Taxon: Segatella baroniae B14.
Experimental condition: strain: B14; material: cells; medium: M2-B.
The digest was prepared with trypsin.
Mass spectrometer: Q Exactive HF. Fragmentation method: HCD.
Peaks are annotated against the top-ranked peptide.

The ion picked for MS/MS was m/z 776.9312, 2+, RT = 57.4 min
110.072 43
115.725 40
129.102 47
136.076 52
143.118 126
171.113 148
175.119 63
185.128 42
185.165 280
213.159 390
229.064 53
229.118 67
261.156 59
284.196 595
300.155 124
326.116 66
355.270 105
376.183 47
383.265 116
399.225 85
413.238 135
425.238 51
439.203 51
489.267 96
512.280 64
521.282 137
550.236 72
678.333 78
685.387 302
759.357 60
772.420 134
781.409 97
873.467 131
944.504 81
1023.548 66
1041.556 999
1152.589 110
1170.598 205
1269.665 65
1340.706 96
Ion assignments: y1-H2O at 129.102 | int(AV-CO) at 143.118 | int(AV) at 171.113 | int(IA) at 185.128 | a2 at 185.165 | b2 at 213.159 | int(VE) at 229.118 | y3 at 261.156 | b3 at 284.196 | int(AVE) at 300.155 | a4 at 355.270 | y4 at 376.183 | b4 at 383.265 | int(IAVE) at 413.238 | int(PVLN[Deamidated]) at 425.238 | y5 at 489.267 | y11-H2O²⁺ at 512.280 | y11²⁺ at 521.282 | y7 at 685.387 | y8 at 772.420 | y9 at 873.467 | y10 at 944.504 | y11-H2O at 1023.548 | y11 at 1041.556 | y12-H2O at 1152.589 | y12 at 1170.598 | y13 at 1269.665 | y14 at 1340.706
First choice: VIAVEPATSPVLN[Deamidated]GGK (secure, 99%)
Modifications: deamidation on N13
Mass error: -1.9 ppm
Explained intensity: 86%
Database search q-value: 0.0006
Organism: Segatella baroniae
Neutral mass: 1551.848 Da
Residues the ladder does not order: V1-I2, P10-V11, G14-K16